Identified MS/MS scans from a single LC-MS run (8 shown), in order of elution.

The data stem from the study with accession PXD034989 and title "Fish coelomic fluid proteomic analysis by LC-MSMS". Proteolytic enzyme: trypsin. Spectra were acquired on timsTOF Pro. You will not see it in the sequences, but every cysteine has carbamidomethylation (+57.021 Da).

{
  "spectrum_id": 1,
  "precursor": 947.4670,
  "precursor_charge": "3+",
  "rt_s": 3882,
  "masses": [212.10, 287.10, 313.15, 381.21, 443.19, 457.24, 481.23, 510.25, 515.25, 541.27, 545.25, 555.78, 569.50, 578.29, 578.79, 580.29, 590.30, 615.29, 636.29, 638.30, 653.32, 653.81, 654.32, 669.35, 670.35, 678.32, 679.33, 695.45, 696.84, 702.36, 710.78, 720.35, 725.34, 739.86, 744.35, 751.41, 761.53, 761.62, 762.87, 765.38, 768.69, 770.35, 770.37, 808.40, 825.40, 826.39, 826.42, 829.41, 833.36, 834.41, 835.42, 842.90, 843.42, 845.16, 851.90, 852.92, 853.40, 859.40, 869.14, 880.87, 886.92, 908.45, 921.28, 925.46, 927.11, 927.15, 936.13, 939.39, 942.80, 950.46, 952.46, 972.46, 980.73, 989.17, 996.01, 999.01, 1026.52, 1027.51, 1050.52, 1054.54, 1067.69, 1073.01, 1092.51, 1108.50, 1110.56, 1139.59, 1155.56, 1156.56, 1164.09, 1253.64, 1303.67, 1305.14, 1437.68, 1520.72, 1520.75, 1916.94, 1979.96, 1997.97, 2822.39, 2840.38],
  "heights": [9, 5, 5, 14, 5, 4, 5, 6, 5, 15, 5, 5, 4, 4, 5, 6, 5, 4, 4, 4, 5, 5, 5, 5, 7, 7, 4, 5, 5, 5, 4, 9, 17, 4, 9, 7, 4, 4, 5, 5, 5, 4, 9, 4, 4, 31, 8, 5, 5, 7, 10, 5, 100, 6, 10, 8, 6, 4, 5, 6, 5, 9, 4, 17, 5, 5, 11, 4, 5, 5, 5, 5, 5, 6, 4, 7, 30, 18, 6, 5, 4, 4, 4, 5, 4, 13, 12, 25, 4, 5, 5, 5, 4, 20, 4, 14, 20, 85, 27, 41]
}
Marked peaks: 212.10: internal-PN, 313.15: internal-PNT, 381.21: y3, 510.25: y4, 515.25: b5, 578.29: b11++, 578.79: b11++ isotope, 653.32: b13-H2O++, 653.81: b13-NH3++, 725.34: y6, 744.35: b7, 825.40: b8-H2O, 826.39: y7, 834.41: y15-H2O++, 842.90: b16-NH3++, 843.42: b8, 925.46: y8, 999.01: b19-H2O++, 1026.52: y9, 1139.59: y10, 1155.56: b11, 1437.68: b14, 1520.72: b15-H2O, 1979.96: y18-H2O, 1997.97: y18, 2840.38: parent
Plausible peptides:
  SSKPDTQVPNTPANTYITVTSQEFSK (0.90)

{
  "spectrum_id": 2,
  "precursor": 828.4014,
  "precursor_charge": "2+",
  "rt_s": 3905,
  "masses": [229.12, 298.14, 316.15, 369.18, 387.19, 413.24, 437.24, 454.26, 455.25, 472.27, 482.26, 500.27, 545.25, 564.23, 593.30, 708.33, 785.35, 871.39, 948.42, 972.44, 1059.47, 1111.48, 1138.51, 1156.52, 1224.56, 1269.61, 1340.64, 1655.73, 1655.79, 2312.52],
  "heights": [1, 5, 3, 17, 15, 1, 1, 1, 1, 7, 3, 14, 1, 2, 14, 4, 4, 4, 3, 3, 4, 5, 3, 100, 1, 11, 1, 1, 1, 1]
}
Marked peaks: 229.12: b2, 298.14: b3-H2O, 316.15: b3, 369.18: b4-H2O, 387.19: b4, 472.27: a5, 482.26: b5-H2O, 500.27: b5, 564.23: internal-PSTYD, 593.30: y5, 708.33: y6, 871.39: y7, 972.44: y8, 1059.47: y9, 1138.51: y10-H2O, 1156.52: y10, 1269.61: y11, 1340.64: y12, 1655.79: parent
Plausible peptides:
  DLSALPSTYDPSAYR (0.99)
Likely co-fragmented peptide: ASSGEIYYGYDGAFR (2+, m/z 828.37): 545.25: b6, 785.35: y7, 948.42: y8, 1111.48: y9, 1224.56: y10

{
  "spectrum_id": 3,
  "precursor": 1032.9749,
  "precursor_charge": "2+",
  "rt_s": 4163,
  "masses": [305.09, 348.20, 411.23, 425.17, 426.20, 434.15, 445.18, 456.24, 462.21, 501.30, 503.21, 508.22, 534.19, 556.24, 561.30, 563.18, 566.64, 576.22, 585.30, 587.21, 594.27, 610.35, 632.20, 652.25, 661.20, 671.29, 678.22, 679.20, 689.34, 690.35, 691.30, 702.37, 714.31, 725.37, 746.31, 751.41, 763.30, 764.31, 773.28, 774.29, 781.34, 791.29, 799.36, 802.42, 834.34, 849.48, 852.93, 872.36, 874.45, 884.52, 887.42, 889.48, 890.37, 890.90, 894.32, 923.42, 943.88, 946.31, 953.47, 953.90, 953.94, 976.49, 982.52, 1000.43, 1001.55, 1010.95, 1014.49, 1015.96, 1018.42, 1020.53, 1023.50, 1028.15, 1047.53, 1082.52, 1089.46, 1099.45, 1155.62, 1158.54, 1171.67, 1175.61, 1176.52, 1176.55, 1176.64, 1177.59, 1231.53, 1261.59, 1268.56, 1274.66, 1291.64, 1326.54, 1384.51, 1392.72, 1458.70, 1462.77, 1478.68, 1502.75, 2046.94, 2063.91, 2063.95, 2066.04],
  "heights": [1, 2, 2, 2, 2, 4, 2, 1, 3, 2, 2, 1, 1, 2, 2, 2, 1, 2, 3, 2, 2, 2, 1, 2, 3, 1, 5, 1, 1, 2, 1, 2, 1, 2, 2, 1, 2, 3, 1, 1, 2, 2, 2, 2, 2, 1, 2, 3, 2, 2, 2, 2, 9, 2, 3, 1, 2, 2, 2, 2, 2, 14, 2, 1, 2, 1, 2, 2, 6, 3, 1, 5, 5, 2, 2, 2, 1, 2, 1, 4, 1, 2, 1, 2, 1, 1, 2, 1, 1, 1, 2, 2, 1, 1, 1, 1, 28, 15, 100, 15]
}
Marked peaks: 434.15: b3, 445.18: y4-NH3, 456.24: internal-DLVQ, 462.21: y4, 561.30: y5, 563.18: b4, 678.22: b5, 689.34: y6, 763.30: a6, 773.28: b6-H2O, 791.29: b6, 802.42: y7, 872.36: b7-H2O, 889.48: y8, 890.37: b7, 976.49: y9, 1000.43: b8-H2O, 1018.42: b8, 1047.53: y10, 1089.46: b9, 1158.54: y11-NH3, 1175.61: y11, 1176.52: b10, 1274.66: y12, 1502.75: y14
Plausible peptides:
  CWSEDLVQASSIQVDEAK (0.99)

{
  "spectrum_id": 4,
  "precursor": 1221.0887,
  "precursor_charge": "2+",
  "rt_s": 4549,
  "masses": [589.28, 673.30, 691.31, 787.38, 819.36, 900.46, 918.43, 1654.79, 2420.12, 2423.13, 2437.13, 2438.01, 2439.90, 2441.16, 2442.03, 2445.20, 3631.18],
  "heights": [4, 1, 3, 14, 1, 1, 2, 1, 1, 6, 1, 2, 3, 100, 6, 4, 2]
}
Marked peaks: 589.28: y5, 673.30: b7-H2O, 691.31: b7, 787.38: y7, 819.36: b8, 900.46: y8, 918.43: b9, 1654.79: b15, 2441.16: parent
Plausible peptides:
  GSTCVSVQVAQFYNIPTPTEDK (0.90)

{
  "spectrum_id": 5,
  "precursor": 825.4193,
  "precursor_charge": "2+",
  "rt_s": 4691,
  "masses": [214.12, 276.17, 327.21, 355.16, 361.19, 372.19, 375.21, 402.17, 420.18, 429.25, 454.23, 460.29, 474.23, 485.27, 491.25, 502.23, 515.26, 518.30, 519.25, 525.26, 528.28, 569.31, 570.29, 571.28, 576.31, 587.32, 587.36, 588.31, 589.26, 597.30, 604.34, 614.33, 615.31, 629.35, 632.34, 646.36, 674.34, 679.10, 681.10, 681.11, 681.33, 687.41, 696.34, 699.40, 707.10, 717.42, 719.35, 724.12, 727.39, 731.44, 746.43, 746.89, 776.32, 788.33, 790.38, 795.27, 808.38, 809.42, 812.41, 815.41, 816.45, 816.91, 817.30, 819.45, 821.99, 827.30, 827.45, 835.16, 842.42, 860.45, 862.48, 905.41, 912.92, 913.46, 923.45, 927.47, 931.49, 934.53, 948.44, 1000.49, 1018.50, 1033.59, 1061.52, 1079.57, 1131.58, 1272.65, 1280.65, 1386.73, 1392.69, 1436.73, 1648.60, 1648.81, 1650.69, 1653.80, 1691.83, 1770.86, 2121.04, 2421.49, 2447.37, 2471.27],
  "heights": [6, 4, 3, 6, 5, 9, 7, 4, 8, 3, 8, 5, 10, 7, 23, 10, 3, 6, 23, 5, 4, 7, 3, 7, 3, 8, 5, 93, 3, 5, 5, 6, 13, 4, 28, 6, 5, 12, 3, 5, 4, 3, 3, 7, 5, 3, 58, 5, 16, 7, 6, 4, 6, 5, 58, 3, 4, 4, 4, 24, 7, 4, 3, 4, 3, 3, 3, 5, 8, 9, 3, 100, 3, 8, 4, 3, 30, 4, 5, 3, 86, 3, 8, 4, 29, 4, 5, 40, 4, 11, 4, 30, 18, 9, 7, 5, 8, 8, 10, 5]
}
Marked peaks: 276.17: y2, 355.16: b4-NH3, 361.19: internal-VNF, 372.19: b4, 474.23: y4-NH3, 491.25: y4, 502.23: b5-NH3, 519.25: b5, 570.29: y5-H2O, 571.28: y5-NH3, 588.31: y5, 614.33: b6-H2O, 615.31: b6-NH3, 632.34: b6, 719.35: y6, 790.38: y7, 816.91: parent-NH3++, 860.45: b8, 905.41: y8, 931.49: b9, 1000.49: y9-H2O, 1018.50: y9, 1131.58: y10, 1392.69: y12
Plausible peptides:
  SAVNFLLDAMPSQTR (0.99)

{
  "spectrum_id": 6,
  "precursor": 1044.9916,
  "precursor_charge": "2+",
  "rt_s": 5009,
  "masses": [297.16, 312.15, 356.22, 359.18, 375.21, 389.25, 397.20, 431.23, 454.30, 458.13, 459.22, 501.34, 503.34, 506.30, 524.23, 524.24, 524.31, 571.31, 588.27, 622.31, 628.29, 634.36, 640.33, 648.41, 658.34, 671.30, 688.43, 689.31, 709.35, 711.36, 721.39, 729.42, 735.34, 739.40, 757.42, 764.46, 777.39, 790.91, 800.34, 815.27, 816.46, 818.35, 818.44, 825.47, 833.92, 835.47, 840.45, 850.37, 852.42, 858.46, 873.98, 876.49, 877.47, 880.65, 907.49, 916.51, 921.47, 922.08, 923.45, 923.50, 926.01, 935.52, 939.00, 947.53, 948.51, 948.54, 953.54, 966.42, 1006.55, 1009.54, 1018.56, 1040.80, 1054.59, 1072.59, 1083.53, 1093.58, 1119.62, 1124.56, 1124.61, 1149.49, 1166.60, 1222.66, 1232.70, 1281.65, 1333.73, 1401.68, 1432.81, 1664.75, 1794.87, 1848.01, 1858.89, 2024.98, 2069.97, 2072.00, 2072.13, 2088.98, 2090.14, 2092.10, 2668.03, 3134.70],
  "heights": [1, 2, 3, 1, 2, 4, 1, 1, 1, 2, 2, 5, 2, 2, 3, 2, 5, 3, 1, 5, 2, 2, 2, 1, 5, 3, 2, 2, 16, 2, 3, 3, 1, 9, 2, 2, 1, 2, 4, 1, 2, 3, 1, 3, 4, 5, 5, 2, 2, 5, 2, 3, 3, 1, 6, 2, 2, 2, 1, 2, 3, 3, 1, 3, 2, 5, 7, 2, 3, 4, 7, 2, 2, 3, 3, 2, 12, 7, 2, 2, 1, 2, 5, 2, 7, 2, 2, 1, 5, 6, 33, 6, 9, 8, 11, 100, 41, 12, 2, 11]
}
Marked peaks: 389.25: y3, 524.23: b5-H2O, 671.30: b6-H2O, 688.43: y6, 689.31: b6, 800.34: b7-H2O, 818.35: b7, 818.44: y7-NH3, 835.47: y7, 1009.54: y9, 1124.56: y10, 1858.89: y16, 2088.98: parent
Plausible peptides:
  ETPVDFEFDSSM(+15.99)SVLTLR (0.90)
Likely co-fragmented peptide: EILSQSVTLTAANNFQILK (2+, m/z 1045.58): 356.22: b3, 501.34: y4, 571.31: b5, 648.41: y5, 658.34: b6, 858.46: b8, 876.49: y7, 947.53: y8, 1018.56: y9, 1072.59: b10, 1119.62: y10, 1232.70: y11, 1432.81: y13, 1848.01: y17

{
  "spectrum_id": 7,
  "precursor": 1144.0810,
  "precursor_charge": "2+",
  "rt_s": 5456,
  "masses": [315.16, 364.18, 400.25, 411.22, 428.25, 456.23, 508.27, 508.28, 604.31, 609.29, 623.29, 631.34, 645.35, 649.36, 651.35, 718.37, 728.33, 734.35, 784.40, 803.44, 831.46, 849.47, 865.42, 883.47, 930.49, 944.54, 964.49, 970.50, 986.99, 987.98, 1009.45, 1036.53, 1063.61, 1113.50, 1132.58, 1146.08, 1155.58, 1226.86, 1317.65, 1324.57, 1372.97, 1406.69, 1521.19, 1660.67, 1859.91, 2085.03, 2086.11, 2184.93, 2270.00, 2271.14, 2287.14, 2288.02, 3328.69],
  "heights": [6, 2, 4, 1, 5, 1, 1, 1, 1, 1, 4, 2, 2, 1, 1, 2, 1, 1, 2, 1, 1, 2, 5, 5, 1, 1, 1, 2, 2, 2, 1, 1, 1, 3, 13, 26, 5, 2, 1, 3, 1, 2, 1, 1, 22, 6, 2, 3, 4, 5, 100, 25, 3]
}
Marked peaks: 315.16: b3, 400.25: a4, 411.22: b4-NH3, 428.25: b4, 456.23: internal-PCVV, 508.27: y3, 508.28: b5-NH3, 623.29: y4, 718.37: y5-H2O, 784.40: b7, 865.42: y6, 883.47: b8, 964.49: y7, 970.50: b9, 986.99: y17++, 1132.58: y9, 1155.58: b11, 1317.65: y11, 1859.91: y16, 2287.14: parent
Plausible peptides:
  TVNIPCVVSGQPAVEIDWFR (0.99)

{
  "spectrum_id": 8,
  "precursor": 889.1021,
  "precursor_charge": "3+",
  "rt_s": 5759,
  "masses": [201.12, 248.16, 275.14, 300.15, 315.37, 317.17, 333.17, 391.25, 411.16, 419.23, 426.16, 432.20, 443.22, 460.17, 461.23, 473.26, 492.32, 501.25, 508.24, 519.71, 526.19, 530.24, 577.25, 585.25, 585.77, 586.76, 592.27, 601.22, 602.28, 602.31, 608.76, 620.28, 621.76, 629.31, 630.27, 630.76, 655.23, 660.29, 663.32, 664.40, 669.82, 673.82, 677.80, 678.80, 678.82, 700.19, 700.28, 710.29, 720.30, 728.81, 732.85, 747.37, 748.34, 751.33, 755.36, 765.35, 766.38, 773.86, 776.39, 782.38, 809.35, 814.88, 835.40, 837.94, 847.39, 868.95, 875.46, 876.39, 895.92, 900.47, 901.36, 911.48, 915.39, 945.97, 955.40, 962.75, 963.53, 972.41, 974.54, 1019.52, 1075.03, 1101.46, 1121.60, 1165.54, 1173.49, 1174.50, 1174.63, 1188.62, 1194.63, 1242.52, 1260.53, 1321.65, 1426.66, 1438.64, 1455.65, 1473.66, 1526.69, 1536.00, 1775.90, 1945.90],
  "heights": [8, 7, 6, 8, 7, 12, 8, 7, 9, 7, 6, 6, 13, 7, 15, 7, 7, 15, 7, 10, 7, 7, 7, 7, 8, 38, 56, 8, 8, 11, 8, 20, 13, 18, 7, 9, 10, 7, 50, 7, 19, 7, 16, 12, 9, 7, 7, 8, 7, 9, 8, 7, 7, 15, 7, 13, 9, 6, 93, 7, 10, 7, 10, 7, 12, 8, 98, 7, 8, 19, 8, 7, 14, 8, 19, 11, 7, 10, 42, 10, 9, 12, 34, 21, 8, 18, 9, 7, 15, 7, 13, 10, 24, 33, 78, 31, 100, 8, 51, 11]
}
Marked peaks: 201.12: internal-SL, 333.17: y3, 419.23: internal-TAFV, 443.22: y4-H2O, 461.23: y4, 501.25: b6, 592.27: y5, 629.31: b7, 776.39: y7, 875.46: y8, 915.39: b10, 974.54: y9, 1101.46: b12, 1121.60: y10, 1174.63: y11-H2O, 1242.52: b14-NH3, 1455.65: b16-H2O, 1473.66: b16, 1526.69: b17-H2O
Plausible peptides:
  GMVGGVQGNDADASLTAFVVIAMQEGK (0.99)